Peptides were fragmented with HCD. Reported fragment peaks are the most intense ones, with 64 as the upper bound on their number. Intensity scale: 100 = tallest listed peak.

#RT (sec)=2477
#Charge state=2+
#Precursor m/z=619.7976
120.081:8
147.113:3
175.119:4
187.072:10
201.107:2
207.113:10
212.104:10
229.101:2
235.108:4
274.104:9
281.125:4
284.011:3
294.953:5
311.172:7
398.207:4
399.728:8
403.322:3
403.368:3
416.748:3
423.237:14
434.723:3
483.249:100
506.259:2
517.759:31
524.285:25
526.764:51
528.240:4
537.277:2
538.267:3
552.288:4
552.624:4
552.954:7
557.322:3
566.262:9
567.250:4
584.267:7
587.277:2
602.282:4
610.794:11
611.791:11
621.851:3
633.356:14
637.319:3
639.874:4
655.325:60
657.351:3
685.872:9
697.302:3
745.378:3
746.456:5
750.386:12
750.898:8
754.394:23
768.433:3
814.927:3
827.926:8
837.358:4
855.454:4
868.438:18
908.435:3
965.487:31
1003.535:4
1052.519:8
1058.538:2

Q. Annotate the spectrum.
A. y1 +R (175.119) | y3 +TF (423.237) | y4 +T (524.285) | y5 +M (655.325) | y6 +V (754.394) | y7 +N (868.438) | y7++ (434.723) | y8 +P (965.487) | y8++ (483.249) | y9 +S (1052.519) | y9++ (526.764) | b2 +AD (187.072) | b3 +S (274.104) | b6 +PNV (584.267) | y5-H2O (637.319) | y9-H2O++ (517.759) | b6-H2O (566.262) | b7-H2O (697.302) | precursor-H2O++ (610.794) | int(PN) (212.104) | int(PNV) (311.172) | int(SPNV) (398.207) | immonium F (120.081)

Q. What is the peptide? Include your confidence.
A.
1. ADSPNVMTTFR [99%]

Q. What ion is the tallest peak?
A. The m/z 483.249 peak is y8++, meaning the last 8 residues (PNVMTTFR), charge 2+.

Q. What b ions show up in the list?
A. b2, b3 and b6.

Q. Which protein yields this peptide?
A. tRNA methyltransferase 10 homolog C (TRMT10C, Q7L0Y3), residues 292 to 302.

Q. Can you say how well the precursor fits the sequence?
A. The m/z should be 619.7953 in theory, so the error is +3.7 ppm.